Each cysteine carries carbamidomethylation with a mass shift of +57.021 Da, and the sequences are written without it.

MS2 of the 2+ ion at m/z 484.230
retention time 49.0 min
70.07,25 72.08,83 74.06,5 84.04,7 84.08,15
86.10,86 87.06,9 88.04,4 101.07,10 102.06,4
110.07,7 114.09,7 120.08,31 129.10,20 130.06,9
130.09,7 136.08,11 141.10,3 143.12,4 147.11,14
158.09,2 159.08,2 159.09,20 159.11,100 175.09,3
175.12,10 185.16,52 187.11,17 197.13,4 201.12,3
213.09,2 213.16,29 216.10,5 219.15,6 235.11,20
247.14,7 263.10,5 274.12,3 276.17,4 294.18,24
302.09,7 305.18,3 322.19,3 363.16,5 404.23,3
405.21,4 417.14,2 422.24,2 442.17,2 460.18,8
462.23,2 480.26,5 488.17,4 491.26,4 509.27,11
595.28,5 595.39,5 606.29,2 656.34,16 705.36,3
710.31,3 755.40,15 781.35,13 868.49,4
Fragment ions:
| m/z | ion |
|---|---|
| 72.08 | V immonium |
| 120.08 | F immonium |
| 159.09 | W immonium |
| 235.11 | a2 |
| 129.10 | y1-H2O |
| 84.08 | K-NH3 immonium |
| 147.11 | y1 |
| 460.18 | int. DWSA |
| 130.09 | y1-NH3 |
| 263.10 | b2 |
| 491.26 | y4 |
| 88.04 | a1 |
| 705.36 | y6 |
| 201.12 | y2-NH3 |
| 305.18 | y3 |
| 606.29 | y5 |
Proposed peptide: DFVDWSAK (99%)
Chemical formula: C45H62N10O14; Calculated monoisotopic mass: 966.4447 Da; Bonds covered: 5 of 7; Protein match: Thymidylate kinase (PHATRDRAFT_45373, B7FXG5); Protein's organism: Phaeodactylum tricornutum; Stretches of unproven order: D1-F2, S6-A7
Probably co-isolated: VLVFSQFK/2 at m/z 484.28, with b2 213.16, y2 294.18, y3 422.24, y4 509.27, y5 656.34, y6 755.40, y7 868.49

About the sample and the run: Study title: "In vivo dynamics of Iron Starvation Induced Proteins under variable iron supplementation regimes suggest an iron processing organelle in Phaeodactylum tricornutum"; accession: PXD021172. Sampled organism(s): Phaeodactylum tricornutum. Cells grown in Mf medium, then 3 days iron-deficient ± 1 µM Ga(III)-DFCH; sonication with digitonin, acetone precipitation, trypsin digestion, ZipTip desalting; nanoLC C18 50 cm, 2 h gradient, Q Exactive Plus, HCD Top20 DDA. Digestion enzyme: trypsin. Spectrometer: Q Exactive Plus.